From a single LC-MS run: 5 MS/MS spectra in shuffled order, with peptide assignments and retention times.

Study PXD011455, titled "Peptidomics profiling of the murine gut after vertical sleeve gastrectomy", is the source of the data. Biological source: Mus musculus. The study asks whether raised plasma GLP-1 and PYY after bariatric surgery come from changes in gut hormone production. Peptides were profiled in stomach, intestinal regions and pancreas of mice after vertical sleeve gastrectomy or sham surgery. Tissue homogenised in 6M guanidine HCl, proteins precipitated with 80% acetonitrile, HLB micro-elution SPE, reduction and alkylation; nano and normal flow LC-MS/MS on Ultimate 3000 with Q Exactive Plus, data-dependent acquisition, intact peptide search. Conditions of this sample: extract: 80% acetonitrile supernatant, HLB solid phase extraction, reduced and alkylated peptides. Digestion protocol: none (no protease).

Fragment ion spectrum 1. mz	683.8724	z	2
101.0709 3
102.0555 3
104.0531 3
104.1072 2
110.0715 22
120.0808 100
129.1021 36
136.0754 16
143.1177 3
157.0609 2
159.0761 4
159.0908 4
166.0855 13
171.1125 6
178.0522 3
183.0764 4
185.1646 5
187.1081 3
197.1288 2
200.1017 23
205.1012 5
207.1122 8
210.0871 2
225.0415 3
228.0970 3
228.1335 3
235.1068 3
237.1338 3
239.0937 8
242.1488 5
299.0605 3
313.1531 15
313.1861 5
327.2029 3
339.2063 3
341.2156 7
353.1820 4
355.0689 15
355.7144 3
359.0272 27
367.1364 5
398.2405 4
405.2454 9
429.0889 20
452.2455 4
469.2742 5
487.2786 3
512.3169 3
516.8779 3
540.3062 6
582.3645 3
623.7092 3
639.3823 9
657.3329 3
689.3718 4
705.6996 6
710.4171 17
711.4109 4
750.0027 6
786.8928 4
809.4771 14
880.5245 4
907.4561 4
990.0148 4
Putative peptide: AQLGAVVAVASSFF
Match probability: 95%
Also possible: nothing close
Explained peaks:
101.0709	imm(Q)
120.0808	imm(F)
143.1177	internal LG-CO
159.0761	internal AS
166.0855	y1
171.1125	internal LG
183.0764	b2-NH3
200.1017	b2
207.1122	internal SF-CO
228.1335	internal GAV
235.1068	internal SF
242.1488	internal QL
313.1531	y2
313.1861	b3
327.2029	internal GAVV
341.2156	internal LGAV
353.1820	b4-NH3
512.3169	a6
540.3062	b6
639.3823	b7
657.3329	y6
710.4171	b8
809.4771	b9
880.5245	b10
Eluted at 83.0 min

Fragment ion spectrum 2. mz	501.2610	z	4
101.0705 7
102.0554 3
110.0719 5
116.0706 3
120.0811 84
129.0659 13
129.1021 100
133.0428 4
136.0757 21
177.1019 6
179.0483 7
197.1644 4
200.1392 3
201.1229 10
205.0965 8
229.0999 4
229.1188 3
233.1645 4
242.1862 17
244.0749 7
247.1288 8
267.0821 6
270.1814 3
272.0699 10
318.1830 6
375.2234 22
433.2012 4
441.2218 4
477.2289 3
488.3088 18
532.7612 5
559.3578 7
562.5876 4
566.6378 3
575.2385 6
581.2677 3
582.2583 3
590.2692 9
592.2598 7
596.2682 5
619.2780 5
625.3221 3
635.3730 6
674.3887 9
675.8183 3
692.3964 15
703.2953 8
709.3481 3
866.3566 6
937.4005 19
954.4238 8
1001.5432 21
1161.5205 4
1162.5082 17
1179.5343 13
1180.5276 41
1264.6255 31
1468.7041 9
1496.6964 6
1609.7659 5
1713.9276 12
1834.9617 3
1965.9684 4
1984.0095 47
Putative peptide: QC[Carbamidomethyl]FRQYAKDIGFIKLD
Match probability: 99%
Also possible: nothing close
Explained peaks:
101.0705	a1
120.0811	imm(F)
133.0428	imm(C(cam))
136.0757	imm(Y)
177.1019	internal GF-CO
200.1392	internal AK
205.0965	internal GF
229.1188	y2-H2O
242.1862	internal IK
247.1288	y2
272.0699	b2-NH3
318.1830	internal IGF
375.2234	y3
488.3088	y4
532.7612	b8-H2O++
575.2385	b4-NH3
590.2692	b9-H2O++
592.2598	b4
625.3221	y15+++
635.3730	y5
674.3887	y6-H2O
675.8183	b11-NH3++
692.3964	y6
703.2953	b5-NH3
866.3566	b6-NH3
937.4005	b7-NH3
954.4238	b7
1179.5343	b9-H2O
1180.5276	b9-NH3
1496.6964	b12-H2O
1713.9276	y14
Eluted at 51.1 min

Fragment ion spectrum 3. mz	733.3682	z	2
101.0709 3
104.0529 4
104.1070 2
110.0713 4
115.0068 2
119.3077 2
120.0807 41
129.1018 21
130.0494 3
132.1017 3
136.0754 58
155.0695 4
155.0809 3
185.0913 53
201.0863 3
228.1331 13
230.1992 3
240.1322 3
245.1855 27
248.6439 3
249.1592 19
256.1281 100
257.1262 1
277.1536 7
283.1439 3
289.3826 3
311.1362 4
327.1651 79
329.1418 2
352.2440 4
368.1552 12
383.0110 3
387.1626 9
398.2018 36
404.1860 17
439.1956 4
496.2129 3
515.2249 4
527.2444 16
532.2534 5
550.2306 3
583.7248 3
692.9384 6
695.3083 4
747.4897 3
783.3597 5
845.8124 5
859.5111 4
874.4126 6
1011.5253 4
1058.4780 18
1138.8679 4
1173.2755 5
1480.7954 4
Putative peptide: [Acetyl]-AAAAAEQQQFYLL
Match probability: 99%
Also possible: nothing close
Explained peaks:
101.0709	imm(Q)
120.0807	imm(F)
132.1017	y1
136.0754	imm(Y)
185.0913	b2
201.0863	internal AE
228.1331	a3
245.1855	y2
249.1592	internal YL-CO
256.1281	b3
277.1536	internal YL
283.1439	internal FY-CO
311.1362	internal FY
327.1651	b4
329.1418	internal AEQ
398.2018	b5
439.1956	internal QFY
527.2444	b6
532.2534	internal QQQF
783.3597	b8
1058.4780	b10
Eluted at 86.0 min

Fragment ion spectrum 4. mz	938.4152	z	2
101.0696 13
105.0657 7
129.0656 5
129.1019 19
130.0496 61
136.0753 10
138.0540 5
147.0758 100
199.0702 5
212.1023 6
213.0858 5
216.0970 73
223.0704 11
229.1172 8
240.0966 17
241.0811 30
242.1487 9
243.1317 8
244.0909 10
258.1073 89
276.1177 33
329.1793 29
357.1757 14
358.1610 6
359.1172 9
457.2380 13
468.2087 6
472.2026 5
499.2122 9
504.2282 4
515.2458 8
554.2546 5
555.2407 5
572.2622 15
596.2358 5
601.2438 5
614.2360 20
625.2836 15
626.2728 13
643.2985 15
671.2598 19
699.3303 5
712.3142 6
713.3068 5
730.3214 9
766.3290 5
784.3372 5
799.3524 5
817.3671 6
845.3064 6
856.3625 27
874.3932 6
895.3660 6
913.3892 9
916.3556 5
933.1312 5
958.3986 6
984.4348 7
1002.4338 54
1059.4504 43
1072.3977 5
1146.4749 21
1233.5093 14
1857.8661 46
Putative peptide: SQLQDASSGPGTNEDLEQ
Match probability: 99%
Also possible: nothing close
Explained peaks:
101.0696	imm(Q)
129.0656	y1-H2O
130.0496	y1-NH3
147.0758	y1
199.0702	b2-NH3
212.1023	internal GPG
216.0970	b2
229.1172	internal DL
242.1487	internal QL
243.1317	internal LE
244.0909	internal QD
258.1073	y2-H2O
276.1177	y2
329.1793	b3
357.1757	internal LQD
358.1610	internal EDL
359.1172	internal NED
457.2380	b4
472.2026	internal NEDL
499.2122	internal PGTNE
504.2282	y4
554.2546	b5-H2O
555.2407	b5-NH3
572.2622	b5
614.2360	internal PGTNED
625.2836	b6-H2O
626.2728	b6-NH3
643.2985	b6
712.3142	b7-H2O
713.3068	b7-NH3
730.3214	b7
799.3524	b8-H2O
817.3671	b8
856.3625	b9-H2O
874.3932	b9
984.4348	y9-H2O
1002.4338	y9
1059.4504	y10
1146.4749	y11
1233.5093	y12
Eluted at 40.9 min

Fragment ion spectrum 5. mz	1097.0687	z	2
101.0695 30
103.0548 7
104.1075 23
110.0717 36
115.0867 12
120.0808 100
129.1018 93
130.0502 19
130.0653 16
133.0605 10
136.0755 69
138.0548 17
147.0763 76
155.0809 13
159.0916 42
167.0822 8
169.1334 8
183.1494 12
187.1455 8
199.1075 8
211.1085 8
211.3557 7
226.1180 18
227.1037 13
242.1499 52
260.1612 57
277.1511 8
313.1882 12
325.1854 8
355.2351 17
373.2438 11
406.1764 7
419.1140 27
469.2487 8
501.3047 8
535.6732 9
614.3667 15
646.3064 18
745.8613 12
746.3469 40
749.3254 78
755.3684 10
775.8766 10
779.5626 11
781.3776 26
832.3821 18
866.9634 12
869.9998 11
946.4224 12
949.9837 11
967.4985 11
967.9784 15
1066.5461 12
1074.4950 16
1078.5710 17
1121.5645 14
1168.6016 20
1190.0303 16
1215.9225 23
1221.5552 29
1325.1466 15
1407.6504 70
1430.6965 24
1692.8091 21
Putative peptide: MARTWWNQFSVTALQLLQ
Match probability: 99%
Also possible: nothing close
Explained peaks:
101.0695	imm(Q)
120.0808	imm(F)
130.0502	y1-NH3
147.0763	y1
159.0916	imm(W)
242.1499	y2-H2O
260.1612	y2
313.1882	internal ALQ
355.2351	y3-H2O
373.2438	y3
501.3047	y4
646.3064	b5
745.8613	b12-H2O++
746.3469	b12-NH3++
781.3776	b13-H2O++
832.3821	b6
946.4224	b7
967.4985	b16++
1074.4950	b8
1221.5552	b9
1407.6504	b11
1692.8091	b14
Eluted at 80.5 min